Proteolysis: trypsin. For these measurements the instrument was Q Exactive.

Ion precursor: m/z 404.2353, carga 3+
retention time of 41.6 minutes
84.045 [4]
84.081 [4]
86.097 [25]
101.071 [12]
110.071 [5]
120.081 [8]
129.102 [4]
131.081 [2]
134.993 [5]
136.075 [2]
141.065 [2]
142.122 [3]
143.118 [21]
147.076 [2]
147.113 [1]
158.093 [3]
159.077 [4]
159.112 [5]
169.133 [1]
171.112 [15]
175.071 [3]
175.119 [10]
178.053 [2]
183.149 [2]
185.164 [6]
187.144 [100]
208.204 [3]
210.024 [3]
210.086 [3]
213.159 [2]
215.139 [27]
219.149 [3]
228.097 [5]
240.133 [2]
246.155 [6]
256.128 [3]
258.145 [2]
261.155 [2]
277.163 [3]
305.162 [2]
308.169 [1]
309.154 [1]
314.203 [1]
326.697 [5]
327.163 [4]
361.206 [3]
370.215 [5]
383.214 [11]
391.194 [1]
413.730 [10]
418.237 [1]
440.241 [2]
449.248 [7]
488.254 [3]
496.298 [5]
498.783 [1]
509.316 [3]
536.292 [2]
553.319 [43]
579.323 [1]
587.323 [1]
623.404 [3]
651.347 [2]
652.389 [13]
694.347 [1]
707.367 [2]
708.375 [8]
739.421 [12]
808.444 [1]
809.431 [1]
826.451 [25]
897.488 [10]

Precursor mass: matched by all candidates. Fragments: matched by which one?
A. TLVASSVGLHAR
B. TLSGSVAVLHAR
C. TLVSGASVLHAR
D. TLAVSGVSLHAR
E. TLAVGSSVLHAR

Answer: A
Matched b and y fragment ions: 17 for A, 6 for B, 9 for C, 10 for D and 8 for E.

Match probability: 99%
Matched peaks: [(86.097, "immonium L/I"), (110.071, "immonium H"), (131.081, "int(AS-CO)"), (141.065, "int(AS-H2O)"), (143.118, "int(VA-CO)"), (147.076, "int(SS-CO)"), (158.093, "y1-NH3"), (159.077, "int(AS)"), (171.112, "int(VA)"), (175.071, "int(SS)"), (175.119, "y1"), (185.164, "int(LV-CO)"), (187.144, "a2"), (213.159, "int(LV)"), (215.139, "b2"), (240.133, "int(VAS-H2O)"), (246.155, "y2"), (258.145, "int(VAS)"), (277.163, "y5++"), (308.169, "int(GLH)"), (314.203, "b3"), (326.697, "y6++"), (361.206, "y7-H2O++"), (370.215, "y7++"), (383.214, "y3"), (413.730, "y8++"), (440.241, "y9-H2O++"), (449.248, "y9++"), (496.298, "y4"), (498.783, "y10++"), (536.292, "y5-NH3"), (553.319, "y5"), (652.389, "y6"), (739.421, "y7"), (808.444, "y8-H2O"), (809.431, "y8-NH3"), (826.451, "y8"), (897.488, "y9")]